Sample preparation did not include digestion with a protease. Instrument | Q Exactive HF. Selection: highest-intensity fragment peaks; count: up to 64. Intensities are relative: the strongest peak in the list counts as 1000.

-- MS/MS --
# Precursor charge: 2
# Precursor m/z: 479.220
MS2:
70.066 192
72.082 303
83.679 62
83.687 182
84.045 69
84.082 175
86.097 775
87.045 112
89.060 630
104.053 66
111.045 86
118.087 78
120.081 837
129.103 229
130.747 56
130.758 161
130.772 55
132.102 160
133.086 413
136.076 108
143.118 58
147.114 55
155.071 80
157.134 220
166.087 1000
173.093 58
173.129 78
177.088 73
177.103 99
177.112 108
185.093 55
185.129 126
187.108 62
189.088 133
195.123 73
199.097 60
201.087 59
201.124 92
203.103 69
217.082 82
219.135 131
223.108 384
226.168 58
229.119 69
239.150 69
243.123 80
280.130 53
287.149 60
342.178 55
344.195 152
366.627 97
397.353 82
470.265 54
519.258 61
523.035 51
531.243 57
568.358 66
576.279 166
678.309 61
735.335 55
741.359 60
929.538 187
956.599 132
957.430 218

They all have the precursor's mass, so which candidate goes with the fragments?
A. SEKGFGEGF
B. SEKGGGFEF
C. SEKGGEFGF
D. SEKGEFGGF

Final answer: D, SEKGEFGGF. Matched b and y ions: 5 for A, 3 for B, 5 for C and 8 for D.

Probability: 0.99
Ion assignments: [(84.045, "imm(E-H2O)"), (84.082, "imm(K-NH3)"), (120.081, "imm(F)"), (166.087, "y1"), (189.088, "a2"), (217.082, "b2"), (223.108, "y2"), (280.130, "y3"), (531.243, "b5"), (678.309, "b6"), (735.335, "b7"), (741.359, "y7"), (957.430, "p")]